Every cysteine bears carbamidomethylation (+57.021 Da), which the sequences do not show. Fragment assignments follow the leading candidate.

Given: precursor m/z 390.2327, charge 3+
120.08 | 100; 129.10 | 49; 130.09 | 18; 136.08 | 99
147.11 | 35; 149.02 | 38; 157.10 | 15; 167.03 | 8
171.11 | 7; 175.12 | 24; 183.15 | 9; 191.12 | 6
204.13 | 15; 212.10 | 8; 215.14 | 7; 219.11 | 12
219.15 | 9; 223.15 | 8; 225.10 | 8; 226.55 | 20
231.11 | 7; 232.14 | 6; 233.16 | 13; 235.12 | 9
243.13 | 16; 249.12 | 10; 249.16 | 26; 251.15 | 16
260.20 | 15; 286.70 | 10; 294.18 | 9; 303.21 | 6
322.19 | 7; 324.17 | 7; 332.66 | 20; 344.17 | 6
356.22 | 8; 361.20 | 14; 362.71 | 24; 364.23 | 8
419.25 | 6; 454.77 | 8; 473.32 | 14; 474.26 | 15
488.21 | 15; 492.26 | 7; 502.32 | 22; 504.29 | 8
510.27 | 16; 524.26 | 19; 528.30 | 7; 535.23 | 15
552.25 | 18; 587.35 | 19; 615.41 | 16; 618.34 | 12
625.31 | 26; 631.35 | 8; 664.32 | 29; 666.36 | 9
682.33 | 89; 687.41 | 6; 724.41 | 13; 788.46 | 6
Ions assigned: 147.11 y1 +K, 204.13 y2 +G, 474.26 y5 +AAQ, 587.35 y6 +L, 294.18 y6²⁺, 724.41 y7 +H, 362.71 y7²⁺, 454.77 y9²⁺ +AL, 528.30 y10²⁺ +F, 419.25 b8²⁺, 129.10 y1-H2O, 130.09 y1-NH3, 233.16 a2, 364.23 int(LHL), 120.08 imm F
Peptide call: IFALHLAAQGK
Reliability: 99%
Chemical formula: C55H89N15O13 | Theoretical neutral mass: 1167.6764 Da | Mass error: -0.1 ppm | Matched intensity: 30% | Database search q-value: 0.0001 | Taxon: Fervidobacterium pennivorans | Observed mass: 1167.676 Da | Order not shown by the fragments: A3-L4

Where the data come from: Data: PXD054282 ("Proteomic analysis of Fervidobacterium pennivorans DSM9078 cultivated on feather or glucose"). Organism of origin: Fervidobacterium pennivorans DSM 9078. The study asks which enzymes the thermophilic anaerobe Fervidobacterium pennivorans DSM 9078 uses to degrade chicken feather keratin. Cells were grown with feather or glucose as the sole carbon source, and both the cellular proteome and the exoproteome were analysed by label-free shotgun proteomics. Conditions of this sample: strain: DSM 9078; genome: CP003260. enzyme=trypsin. Source instrument: Orbitrap Exploris 480.